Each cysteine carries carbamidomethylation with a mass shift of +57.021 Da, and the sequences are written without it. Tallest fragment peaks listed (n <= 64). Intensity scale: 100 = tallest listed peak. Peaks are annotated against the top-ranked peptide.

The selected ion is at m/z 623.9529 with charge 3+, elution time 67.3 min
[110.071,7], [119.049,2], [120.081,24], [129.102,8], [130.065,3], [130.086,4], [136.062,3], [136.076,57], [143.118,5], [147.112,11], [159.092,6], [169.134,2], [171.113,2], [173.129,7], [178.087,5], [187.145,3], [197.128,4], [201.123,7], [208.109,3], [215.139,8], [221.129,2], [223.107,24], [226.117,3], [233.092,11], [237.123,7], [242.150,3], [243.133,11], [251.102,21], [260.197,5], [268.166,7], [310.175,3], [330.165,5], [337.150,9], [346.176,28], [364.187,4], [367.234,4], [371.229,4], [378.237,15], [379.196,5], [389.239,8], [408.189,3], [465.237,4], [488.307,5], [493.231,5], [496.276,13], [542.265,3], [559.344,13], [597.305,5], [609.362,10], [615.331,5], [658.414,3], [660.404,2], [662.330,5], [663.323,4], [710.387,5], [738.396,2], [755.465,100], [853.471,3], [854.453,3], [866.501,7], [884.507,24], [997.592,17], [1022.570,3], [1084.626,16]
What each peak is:
| m/z | ion |
|---|---|
| 147.112 | y1 |
| 379.196 | y3 |
| 542.265 | y4 |
| 171.113 | b2 |
| 129.102 | y1-H2O |
| 130.086 | y1-NH3 |
| 143.118 | a2 |
| 120.081 | immonium F |
| 136.076 | immonium Y |
Leading candidate: AVIQYSCEETFYTMK
Reliability: 90%
Not ruled out: none
Mods: only the fixed ones | Theoretical neutral mass: 1868.8325 Da | Bond coverage: 4 of 14 | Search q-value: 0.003 | Protein: Mannan-binding lectin serine protease 2 (MASP2, O00187) | Protein positions: 390-404 | Protein's organism: Homo sapiens | Measured neutral mass: 1868.837 Da
Another precursor seems to contribute: YSLEPVAVELK/2 at m/z 624.35, with b2 251.102, y2 260.197, b3 364.187, y3 389.239, y4 488.307, b4 493.231, y5 559.344, y6 658.414, y7 755.465, y8 884.507, y9 997.592, y10 1084.626

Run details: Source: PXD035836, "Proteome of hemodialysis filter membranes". The sample was taken from Homo sapiens. Recorded for this sample: material: hemodialysis membrane eluate; clinical group: end stage renal disease; treatment: hemodialysis; extract: chaotropic buffer elution; time: day 9; method: Orbitrap Exploris 480 with FAIMS. Digestion protease: trypsin. The peptide ions were fragmented by HCD.